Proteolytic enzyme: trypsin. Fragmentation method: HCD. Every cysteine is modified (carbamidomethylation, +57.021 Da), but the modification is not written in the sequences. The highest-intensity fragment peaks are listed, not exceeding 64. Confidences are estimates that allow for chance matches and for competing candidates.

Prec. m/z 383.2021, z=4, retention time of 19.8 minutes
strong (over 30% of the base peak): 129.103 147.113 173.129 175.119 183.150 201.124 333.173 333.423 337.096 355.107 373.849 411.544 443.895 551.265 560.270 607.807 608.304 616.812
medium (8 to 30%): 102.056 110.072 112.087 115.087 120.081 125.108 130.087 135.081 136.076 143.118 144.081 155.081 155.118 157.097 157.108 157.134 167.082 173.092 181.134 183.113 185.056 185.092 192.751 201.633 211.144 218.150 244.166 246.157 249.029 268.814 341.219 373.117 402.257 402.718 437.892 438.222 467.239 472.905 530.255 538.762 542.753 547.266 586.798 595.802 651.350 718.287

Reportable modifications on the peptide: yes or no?
No, none to report.

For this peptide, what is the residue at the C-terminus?
R (arginine).

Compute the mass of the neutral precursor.
Multiplying (m/z − 1.00728) by 4 gives a neutral mass of 1528.779 Da.

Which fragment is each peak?
102.056  immonium E
112.087  immonium R-NH3
157.097  internal SP-CO
157.108  y1-H2O
167.082  internal SP-H2O
173.129  a2
175.119  y1
183.113  b2-H2O
183.150  internal PL-CO
185.092  internal SP
201.124  b2
201.633  y3(2+)
211.144  internal PL
246.157  y2
268.814  y6(3+)
333.173  y11(4+)
333.423  y11(4+)+i
373.849  y9(3+)
402.257  y3
402.718  y6(2+)
411.544  y10(3+)
443.895  y11(3+)
467.239  y7(2+)
472.905  y12(3+)
551.265  y9-H2O(2+)
560.270  y9(2+)
607.807  y10-H2O(2+)
608.304  y10-NH3(2+)
616.812  y10(2+)

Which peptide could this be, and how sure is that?
LSPLGEEMRDRAR
P(correct): 99%
Alternative assignments: n/a